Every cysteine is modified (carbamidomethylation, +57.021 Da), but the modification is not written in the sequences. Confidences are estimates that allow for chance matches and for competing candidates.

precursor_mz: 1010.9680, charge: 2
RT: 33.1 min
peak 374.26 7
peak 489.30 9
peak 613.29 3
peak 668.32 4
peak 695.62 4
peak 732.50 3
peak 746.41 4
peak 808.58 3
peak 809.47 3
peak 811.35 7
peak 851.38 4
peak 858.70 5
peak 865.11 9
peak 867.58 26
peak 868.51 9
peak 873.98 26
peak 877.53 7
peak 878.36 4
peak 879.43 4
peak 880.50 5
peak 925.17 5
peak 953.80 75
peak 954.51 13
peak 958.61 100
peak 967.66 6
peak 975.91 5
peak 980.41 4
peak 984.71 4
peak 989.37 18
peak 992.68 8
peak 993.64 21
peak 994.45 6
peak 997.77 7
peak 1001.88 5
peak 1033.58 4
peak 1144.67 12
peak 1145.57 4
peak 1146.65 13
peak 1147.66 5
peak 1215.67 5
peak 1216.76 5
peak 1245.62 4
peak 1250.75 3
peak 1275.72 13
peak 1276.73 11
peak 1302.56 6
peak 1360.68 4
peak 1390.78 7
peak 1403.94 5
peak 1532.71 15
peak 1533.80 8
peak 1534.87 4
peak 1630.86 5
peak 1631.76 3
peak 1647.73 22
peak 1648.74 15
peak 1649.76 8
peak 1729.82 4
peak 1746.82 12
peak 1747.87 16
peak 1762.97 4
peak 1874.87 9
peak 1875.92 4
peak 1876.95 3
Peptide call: N[Deamidated]GDITEDELRASTEDVQK
Assignment confidence: strong, 90%
Other contenders: none close
PTMs: deamidation on N1
Elemental formula: C81H133N23O37
Calculated monoisotopic mass: 2019.9233 Da
Mass error: -0.9 ppm
Share of listed intensity explained: 54%
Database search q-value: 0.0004
Protein: Ribosome-recycling factor (frr, P81101)
Residues: 145-162
Protein's organism: Bacillus subtilis
Precursor neutral mass: 2019.921 Da
Stretches of unproven order: I4-E6, T13-E14
Peak annotations: 374.26 = y3, 489.30 = y4, 613.29 = b6-18, 746.41 = b7, 865.11 = b16-18^2, 867.58 = y15^2, 873.98 = b16^2, 877.53 = y8, 878.36 = y8 13C, 925.17 = y16^2, 953.80 = y17^2, 1033.58 = y9, 1144.67 = b10, 1145.57 = b10 13C, 1146.65 = y10, 1147.66 = y10 13C, 1215.67 = b11, 1216.76 = b11 13C, 1275.72 = y11, 1276.73 = y11 13C, 1302.56 = b12, 1390.78 = y12, 1532.71 = b14, 1533.80 = b14 13C, 1630.86 = b15-17, 1631.76 = b15-17 13C, 1647.73 = b15, 1648.74 = b15 13C, 1729.82 = b16-17, 1746.82 = b16, 1874.87 = b17, 1875.92 = b17 13C

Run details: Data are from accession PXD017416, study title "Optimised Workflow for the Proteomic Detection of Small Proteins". This sample is of Bacillus subtilis subsp. subtilis str. 168 origin. Recorded for this sample: strain: 168 trp+; material: cells (intracellular proteins); extract: Lys-C digest; method: LTQ Orbitrap Elite, CID. Precursor fragmentation: CID. Low-resolution MS/MS; allow 0.5 m/z on fragment masses.